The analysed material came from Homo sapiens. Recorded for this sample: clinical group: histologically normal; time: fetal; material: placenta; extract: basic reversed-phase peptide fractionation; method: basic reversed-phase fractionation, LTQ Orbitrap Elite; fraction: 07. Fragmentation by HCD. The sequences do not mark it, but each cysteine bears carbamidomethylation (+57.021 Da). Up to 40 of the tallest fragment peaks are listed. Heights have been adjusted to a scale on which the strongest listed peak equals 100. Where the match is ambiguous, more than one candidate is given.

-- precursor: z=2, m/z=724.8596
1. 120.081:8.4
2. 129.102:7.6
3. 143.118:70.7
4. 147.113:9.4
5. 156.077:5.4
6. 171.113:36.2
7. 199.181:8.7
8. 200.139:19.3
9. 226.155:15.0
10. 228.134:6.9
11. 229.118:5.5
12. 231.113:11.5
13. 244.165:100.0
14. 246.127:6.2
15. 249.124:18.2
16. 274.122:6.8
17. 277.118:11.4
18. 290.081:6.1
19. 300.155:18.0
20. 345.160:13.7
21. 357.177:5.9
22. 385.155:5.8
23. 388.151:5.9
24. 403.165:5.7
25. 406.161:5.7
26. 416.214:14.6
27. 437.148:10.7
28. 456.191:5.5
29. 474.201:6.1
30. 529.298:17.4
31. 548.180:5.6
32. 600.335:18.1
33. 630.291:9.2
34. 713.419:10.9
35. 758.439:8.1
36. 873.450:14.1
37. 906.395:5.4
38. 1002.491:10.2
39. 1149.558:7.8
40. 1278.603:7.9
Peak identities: 147.113 -> y1, 244.165 -> y2, 416.214 -> y4, 529.298 -> y5, 600.335 -> y6, 713.419 -> y7, 873.450 -> y8, 1002.491 -> y9, 1149.558 -> y10, 1278.603 -> y11, 171.113 -> b2, 300.155 -> b3, 129.102 -> y1-H2O, 226.155 -> y2-H2O, 143.118 -> a2, 229.118 -> internal VE, 246.127 -> internal CL-CO, 249.124 -> internal EF-CO, 274.122 -> internal CL, 277.118 -> internal EF, 290.081 -> internal EC, 345.160 -> internal CLA, 357.177 -> internal ALGD, 385.155 -> internal ECL-H2O, 388.151 -> internal EFE-H2O, 403.165 -> internal ECL, 406.161 -> internal EFE, 437.148 -> internal FEC, 474.201 -> internal ECLA, 120.081 -> imm F
Hits:
#1 AVEFECLALGDPK [confident]
Chemical formula: C64H101N15O21S
Mass error: +2.0 ppm
Protein match: Basement membrane-specific heparan sulfate proteoglycan core protein (HSPG2, P98160)
Residues: 3505-3517
Species: Homo sapiens
Observed mass: 1447.705 Da
Residues the ladder does not order: A1-V2, G10-D11